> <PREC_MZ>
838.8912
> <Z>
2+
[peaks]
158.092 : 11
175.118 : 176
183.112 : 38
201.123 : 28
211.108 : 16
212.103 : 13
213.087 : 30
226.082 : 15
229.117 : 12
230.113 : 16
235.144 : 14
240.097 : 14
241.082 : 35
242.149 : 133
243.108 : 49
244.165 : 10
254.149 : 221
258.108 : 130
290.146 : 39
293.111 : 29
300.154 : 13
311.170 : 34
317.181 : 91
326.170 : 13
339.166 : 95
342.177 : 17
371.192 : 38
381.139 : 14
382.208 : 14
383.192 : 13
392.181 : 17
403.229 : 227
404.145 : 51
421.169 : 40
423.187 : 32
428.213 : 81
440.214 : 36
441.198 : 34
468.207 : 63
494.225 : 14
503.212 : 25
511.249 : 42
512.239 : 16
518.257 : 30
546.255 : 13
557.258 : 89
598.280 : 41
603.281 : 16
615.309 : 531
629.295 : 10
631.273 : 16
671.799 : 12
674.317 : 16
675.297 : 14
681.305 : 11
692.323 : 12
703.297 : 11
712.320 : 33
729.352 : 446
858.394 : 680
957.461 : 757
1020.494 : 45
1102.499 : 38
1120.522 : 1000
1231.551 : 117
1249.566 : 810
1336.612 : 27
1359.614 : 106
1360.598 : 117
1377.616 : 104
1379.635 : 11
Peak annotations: y1-NH3 (158.092), y1 (175.118), internal S(fo)L-CO (201.123), internal S(fo)L-H2O (211.108), internal NP (212.103), internal PD (213.087), internal S(fo)L (229.117), internal QE-CO (230.113), internal QE-H2O (240.097), internal LQ (242.149), internal QE (258.108), y2 (290.146), internal EY (293.111), b3 (300.154), internal PDL (326.170), internal LQE (371.192), internal EYV (392.181), y3 (403.229), internal QEY (421.169), b4 (428.213), internal VENP (440.214), internal PDLD (441.198), y4 (518.257), b5 (557.258), y5-NH3 (598.280), y5 (615.309), b6-NH3 (703.297), y6-NH3 (712.320), y6 (729.352), y7 (858.394), y8 (957.461), y9 (1120.522), y10-H2O (1231.551), y10 (1249.566), y11-H2O (1359.614), y11-NH3 (1360.598), y11 (1377.616)
Possible peptides:
- AS(fo)LQEYVENPDLDR (60%)
- (fo)-ASLQEYVENPDLDR (30%)
These differ only in where the modification sits.
Protein's organism: Homo sapiens
Measured neutral mass: 1675.768 Da

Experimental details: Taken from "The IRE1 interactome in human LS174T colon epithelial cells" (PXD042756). organism=Homo sapiens. Conditions of this sample: strain: LS174T; material: colon epithelial cell line. Cleavage enzyme: trypsin. The instrument was Q Exactive. The peak lists were processed by MaxQuant, which moves fragments of known charge to their 1+ m/z.